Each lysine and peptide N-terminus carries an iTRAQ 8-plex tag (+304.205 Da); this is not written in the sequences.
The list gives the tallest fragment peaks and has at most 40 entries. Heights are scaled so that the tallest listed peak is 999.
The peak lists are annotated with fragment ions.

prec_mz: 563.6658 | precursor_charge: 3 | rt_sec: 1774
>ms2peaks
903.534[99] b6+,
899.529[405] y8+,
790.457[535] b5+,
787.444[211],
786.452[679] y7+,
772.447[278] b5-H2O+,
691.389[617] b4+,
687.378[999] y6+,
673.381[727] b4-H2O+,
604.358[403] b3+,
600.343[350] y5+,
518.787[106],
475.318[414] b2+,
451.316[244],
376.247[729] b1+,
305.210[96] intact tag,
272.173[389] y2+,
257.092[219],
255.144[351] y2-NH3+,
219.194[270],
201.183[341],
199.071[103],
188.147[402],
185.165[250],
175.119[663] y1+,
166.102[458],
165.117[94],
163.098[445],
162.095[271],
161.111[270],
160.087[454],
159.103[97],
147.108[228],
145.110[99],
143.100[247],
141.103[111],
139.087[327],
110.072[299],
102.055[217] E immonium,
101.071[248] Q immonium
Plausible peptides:
1) AVESVLVSSQLPR	0.99
PTMs: only the fixed ones; Chemical formula: C67[13C]7H129N20[15N]O23; Calculated mass: 1687.9775 Da; Precursor error: -1.2 ppm; Matched intensity: 60%

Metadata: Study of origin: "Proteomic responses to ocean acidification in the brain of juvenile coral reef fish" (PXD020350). The sample was sourced from Acanthochromis polyacanthus. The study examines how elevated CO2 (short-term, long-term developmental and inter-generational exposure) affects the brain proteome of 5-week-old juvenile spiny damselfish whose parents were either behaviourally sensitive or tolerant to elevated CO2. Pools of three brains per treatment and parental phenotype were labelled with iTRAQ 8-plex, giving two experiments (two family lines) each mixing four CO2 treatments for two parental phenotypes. Sample conditions: material: whole brain; time: juvenile, 5 weeks old; extract: protein, tryptic peptides, SCX fractionated; mixed channels: control and elevated CO2 (short-term, long-term, inter-generational) for sensitive and tolerant parental phenotypes. Enzyme used for proteolysis: trypsin. Acquired on Q Exactive HF.